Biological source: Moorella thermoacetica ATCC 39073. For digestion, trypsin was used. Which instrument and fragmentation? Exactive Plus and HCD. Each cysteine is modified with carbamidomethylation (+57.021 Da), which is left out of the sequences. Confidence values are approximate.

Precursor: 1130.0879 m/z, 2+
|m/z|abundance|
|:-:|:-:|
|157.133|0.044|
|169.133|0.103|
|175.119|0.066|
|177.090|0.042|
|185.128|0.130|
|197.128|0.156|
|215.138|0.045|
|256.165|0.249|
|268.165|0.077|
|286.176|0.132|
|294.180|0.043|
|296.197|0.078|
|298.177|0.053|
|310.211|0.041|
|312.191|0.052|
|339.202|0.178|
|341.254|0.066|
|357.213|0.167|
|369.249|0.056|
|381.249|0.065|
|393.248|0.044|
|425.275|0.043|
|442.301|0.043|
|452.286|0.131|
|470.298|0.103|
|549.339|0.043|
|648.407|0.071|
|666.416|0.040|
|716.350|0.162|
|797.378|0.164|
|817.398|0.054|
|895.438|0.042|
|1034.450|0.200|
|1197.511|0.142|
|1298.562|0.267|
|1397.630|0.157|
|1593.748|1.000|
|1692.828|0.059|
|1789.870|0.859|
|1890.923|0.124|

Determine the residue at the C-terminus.
R, arginine.

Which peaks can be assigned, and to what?
y1+ +R = 175.119 | y6+ = 716.350 | y7+ +T = 817.398 | y9+ +GC = 1034.450 | y10+ +Y = 1197.511 | y11+ +T = 1298.562 | y12+ +V = 1397.630 | y14+ +PV = 1593.748 | y14++ = 797.378 | y15+ +V = 1692.828 | y16+ +P = 1789.870 | y16++ = 895.438 | y17+ +T = 1890.923 | b2+ +LA = 185.128 | b3+ +A = 256.165 | b4+ +L = 369.249 | b5+ +T = 470.298 | b7+ +PV = 666.416 | b5-H2O+ = 452.286 | b6-H2O+ = 549.339 | b7-H2O+ = 648.407 | a2+ = 157.133 | a4+ = 341.254 | a5+ = 442.301 | PV-CO internal = 169.133 | PV internal = 197.128 | LT internal = 215.138 | ALT-H2O internal = 268.165 | ALT internal = 286.176 | PVP internal = 294.180 | VPV internal = 296.197 | TPV internal = 298.177 | LTP internal = 312.191 | AALT internal = 357.213 | PVPV internal = 393.248

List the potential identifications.
LAALTPVPVVTYGCTPGCQVR (99%)

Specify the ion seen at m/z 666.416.
Identity of m/z 666.416: b7+ - the first 7 residues (LAALTPV), charge 1+.